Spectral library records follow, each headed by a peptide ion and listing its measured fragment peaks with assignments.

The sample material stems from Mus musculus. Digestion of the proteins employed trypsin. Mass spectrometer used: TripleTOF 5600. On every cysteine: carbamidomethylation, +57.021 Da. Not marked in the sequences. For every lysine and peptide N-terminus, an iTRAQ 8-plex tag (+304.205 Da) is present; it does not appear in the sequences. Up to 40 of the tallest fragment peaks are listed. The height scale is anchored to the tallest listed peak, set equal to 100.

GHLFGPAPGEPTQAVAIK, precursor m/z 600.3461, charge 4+
110.070  33% H immonium
136.075  41%
141.098  27%
143.099  29%
145.097  21%
147.107  31%
160.087  67%
201.181  100%
203.181  22%
205.189  19%
219.194  65%
221.194  18%
255.144  23%
284.119  31%
305.208  19%
323.222  73%
362.234  37% b1
374.230  51%
376.250  36%
451.318  73% y1
471.300  20% a2
477.302  26%
488.319  19%
499.292  55% b2
564.397  19% y2
612.366  19% b3
625.367  19%
628.329  20%
629.344  60%
635.437  37% y3
759.434  26% b4
781.530  19%
816.472  29% b5
876.480  24%
922.613  27%
956.565  22% a7
984.551  20%
984.561  30% b7
1267.655  22% b10
1267.693  20%
Conf.: firm, 99%

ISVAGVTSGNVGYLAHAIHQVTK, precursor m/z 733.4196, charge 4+
110.071  43% H immonium
136.075  25% Y immonium
141.093  19%
143.102  22%
145.104  25%
147.109  16%
201.182  52%
203.184  20%
209.102  32% internal AH
219.192  31%
266.125  18% internal HQ
280.140  19% internal AHA
304.179  18%
305.208  33%
322.188  32% internal LAH
334.178  15%
393.225  22% internal LAHA
418.295  92% b1
451.315  32% y1
487.315  66% b2-18
505.325  100% b2
552.363  65% y2
576.400  25% a3
586.385  38% b3-18
604.394  78% b3
613.308  32%
651.430  44% y3
675.431  94% b4
726.399  16%
762.461  16% y4-17
779.495  24% y4
803.523  19% a6
831.522  90% b6
916.554  70% y5
932.573  20% b7
1029.637  21% y6
1100.675  27% y7
1190.659  16% b10
1237.725  17% y8
1641.928  40% y12
Conf.: firm, 99%

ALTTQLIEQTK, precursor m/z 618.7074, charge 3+
136.076  18%
143.098  17%
143.111  14%
145.105  18%
147.107  17%
160.085  24%
201.182  59%
203.184  18%
205.191  13%
219.194  35%
221.195  17%
240.094  16%
305.210  25% cleaved tag
376.247  100% b1
404.280  13%
451.318  71% y1
489.312  16%
489.330  40% b2
489.346  19%
552.372  35% y2
572.357  15%
572.375  21% b3-18
590.361  20%
590.382  23% b3
655.403  35%
673.399  20%
673.436  12%
680.412  14% y3
708.453  12%
791.456  14% y4-18
791.503  14%
801.474  27% b5-18
809.457  20%
809.477  14% y4
819.455  27%
819.486  88% b5
819.514  18%
922.539  13% y5
932.553  26%
932.581  24% b6
Conf.: firm, 99%